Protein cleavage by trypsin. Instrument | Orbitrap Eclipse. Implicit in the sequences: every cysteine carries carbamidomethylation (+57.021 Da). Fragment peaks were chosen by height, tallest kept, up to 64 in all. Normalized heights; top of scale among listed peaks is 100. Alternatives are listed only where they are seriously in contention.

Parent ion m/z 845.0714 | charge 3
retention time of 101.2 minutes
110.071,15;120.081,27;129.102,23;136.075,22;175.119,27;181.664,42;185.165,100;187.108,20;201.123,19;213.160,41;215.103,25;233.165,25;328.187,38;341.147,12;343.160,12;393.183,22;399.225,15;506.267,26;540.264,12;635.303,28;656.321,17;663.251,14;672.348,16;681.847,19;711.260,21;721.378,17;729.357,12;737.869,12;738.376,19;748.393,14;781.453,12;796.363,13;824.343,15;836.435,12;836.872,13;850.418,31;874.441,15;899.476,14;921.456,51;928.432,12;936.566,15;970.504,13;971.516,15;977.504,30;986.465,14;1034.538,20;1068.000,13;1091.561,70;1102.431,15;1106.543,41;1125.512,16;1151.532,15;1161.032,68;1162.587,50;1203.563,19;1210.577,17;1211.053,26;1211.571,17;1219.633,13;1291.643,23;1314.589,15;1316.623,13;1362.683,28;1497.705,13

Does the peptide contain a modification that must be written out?
No, none.

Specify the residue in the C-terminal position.
K (lysine).

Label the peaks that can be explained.
* 110.071 = Imm-H
* 129.102 = y1-H2O
* 136.075 = Imm-Y
* 185.165 = a2
* 213.160 = b2
* 393.183 = y3
* 399.225 = b4
* 506.267 = y4
* 635.303 = y5
* 748.393 = y6
* 874.441 = y14^2
* 977.504 = y8
* 1068.000 = y17^2
* 1106.543 = y9
* 1125.512 = y18^2
* 1151.532 = b10
* 1161.032 = y19^2
* 1210.577 = y20^2
* 1219.633 = y10
* 1314.589 = b11
* 1497.705 = y12

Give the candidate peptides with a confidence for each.
IVADEEEHIDYLETQLELMDK (near certain, 99%)

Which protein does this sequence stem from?
Bacterioferritin BfrA (bfr, P9WPQ9), residues 123 to 143.

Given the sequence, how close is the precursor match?
The calculated m/z equals 845.0720; accordingly, the error equals -0.7 ppm.